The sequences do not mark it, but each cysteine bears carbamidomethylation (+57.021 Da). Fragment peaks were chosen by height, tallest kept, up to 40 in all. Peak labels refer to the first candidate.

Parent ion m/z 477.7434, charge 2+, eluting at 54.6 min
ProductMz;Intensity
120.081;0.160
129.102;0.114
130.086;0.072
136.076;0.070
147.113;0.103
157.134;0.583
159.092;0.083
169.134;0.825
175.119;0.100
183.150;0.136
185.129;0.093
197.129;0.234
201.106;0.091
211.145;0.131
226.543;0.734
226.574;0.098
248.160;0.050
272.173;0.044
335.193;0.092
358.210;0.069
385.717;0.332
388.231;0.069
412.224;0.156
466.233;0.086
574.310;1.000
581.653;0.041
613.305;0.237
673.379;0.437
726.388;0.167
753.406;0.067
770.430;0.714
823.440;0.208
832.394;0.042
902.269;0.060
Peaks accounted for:
  147.11 y1
  248.16 y2
  335.19 y3
  466.23 y4
  613.31 y5
  726.39 y6
  823.44 y7
  412.22 y7++
  129.10 y1-H2O
  130.09 y1-NH3
  201.11 a2
  120.08 immonium F
Candidates:
  MPLFMSTK (confidence 99%)
Mods: none
Elemental formula: C43H71N9O11S2
Calculated monoisotopic mass: 953.4714 Da
Intensity explained: 20%
Backbone bonds with an ion: 7 of 7
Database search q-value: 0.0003
Residues whose order the peaks leave open: none
Apparently also in the isolation window: AIPVWNVR, charge 2, m/z 477.78; its peaks: y1 175.12, b2 185.13, y3 388.23, y4 574.31, y5 673.38, y6 770.43

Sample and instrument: The sample was prepared from Fomitopsis pinicola. Enzymatic digestion was performed using trypsin. Acquisition was done on Orbitrap Exploris 480.